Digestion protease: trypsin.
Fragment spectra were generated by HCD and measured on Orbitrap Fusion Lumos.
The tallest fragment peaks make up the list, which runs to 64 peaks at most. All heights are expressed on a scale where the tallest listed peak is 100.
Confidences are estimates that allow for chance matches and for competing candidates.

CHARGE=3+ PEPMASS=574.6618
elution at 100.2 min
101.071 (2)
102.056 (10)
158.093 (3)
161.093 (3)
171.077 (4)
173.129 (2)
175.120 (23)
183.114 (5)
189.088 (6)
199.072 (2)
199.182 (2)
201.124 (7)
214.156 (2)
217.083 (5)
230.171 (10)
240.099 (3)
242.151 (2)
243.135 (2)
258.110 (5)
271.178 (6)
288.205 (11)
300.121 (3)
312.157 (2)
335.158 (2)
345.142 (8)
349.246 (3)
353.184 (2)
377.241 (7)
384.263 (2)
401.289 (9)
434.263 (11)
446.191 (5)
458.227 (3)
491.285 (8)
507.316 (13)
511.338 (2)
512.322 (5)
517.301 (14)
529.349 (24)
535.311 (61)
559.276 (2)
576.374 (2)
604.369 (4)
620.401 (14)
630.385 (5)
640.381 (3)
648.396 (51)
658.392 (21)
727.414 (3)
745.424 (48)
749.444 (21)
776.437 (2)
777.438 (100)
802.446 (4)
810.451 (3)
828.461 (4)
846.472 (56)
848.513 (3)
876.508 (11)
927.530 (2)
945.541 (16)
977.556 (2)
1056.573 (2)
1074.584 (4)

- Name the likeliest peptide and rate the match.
  - [TMT6plex]-FGTLEVTSEQIIR: 0.99

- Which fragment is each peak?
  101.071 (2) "Q immonium"
102.056 (10) "E immonium"
158.093 (3) "y1-NH3"
161.093 (3) "internal TS-CO"
171.077 (4) "internal TS-H2O"
173.129 (2) "internal VT-CO"
175.120 (23) "y1"
183.114 (5) "internal VT-H2O"
189.088 (6) "internal TS"
199.072 (2) "internal SE-H2O"
199.182 (2) "none"
201.124 (7) "internal VT"
214.156 (2) "internal QI-CO"
217.083 (5) "internal SE"
230.171 (10) "cleaved tag"
240.099 (3) "internal EQ-H2O"
242.151 (2) "internal QI"
243.135 (2) "internal LE"
258.110 (5) "internal EQ"
271.178 (6) "y2-NH3"
288.205 (11) "y2"
300.121 (3) "none"
312.157 (2) "none"
335.158 (2) "none"
345.142 (8) "internal SEQ"
349.246 (3) "a1"
353.184 (2) "none"
377.241 (7) "b1"
384.263 (2) "y3-NH3"
401.289 (9) "y3"
434.263 (11) "b2"
446.191 (5) "internal TSEQ"
458.227 (3) "internal SEQI"
491.285 (8) "none"
507.316 (13) "a3"
511.338 (2) "y4-H2O"
512.322 (5) "y4-NH3"
517.301 (14) "b3-H2O"
529.349 (24) "y4"
535.311 (61) "b3"
559.276 (2) "none"
576.374 (2) "none"
604.369 (4) "none"
620.401 (14) "a4"
630.385 (5) "b4-H2O"
640.381 (3) "y5-H2O"
648.396 (51) "b4"
658.392 (21) "y5"
727.414 (3) "y6-H2O"
745.424 (48) "y6"
749.444 (21) "a5"
776.437 (2) "none"
777.438 (100) "b5"
802.446 (4) "none"
810.451 (3) "none"
828.461 (4) "y7-H2O"
846.472 (56) "y7"
848.513 (3) "a6"
876.508 (11) "b6"
927.530 (2) "y8-H2O"
945.541 (16) "y8"
977.556 (2) "b7"
1056.573 (2) "y9-H2O"
1074.584 (4) "y9"

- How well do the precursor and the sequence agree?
  Theory gives m/z 574.6594; the error is then +4.3 ppm.

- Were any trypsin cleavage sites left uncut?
  None present.